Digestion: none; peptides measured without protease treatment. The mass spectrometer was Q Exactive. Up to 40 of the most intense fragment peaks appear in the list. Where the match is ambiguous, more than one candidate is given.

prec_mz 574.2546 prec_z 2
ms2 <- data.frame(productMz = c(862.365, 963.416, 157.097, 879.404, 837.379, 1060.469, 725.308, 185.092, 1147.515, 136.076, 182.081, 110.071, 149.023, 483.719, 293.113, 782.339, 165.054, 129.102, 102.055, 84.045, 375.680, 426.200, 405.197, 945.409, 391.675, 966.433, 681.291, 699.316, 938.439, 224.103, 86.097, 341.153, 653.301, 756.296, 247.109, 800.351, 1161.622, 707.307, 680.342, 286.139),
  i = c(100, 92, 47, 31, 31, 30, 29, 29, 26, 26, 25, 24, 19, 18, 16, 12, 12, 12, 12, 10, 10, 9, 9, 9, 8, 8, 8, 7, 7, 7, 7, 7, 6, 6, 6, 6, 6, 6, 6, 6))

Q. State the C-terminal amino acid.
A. Tyrosine, i.e. Y.

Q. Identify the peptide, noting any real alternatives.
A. SPTHREEEY, probability 0.99

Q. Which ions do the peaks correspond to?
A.
Imm-E-H2O: 84.045
Imm-E: 102.055
Imm-H: 110.071
Imm-Y: 136.076
a2: 157.097
y1: 182.081
b2: 185.092
b3: 286.139
y2-H2O: 293.113
b8²⁺: 483.719
y5-H2O: 707.307
y5: 725.308
b7: 837.379
y6: 862.365
a8: 938.439
y7-H2O: 945.409
y7: 963.416
b8: 966.433
y8: 1060.469

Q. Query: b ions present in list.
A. b2, b3, b7 and b8.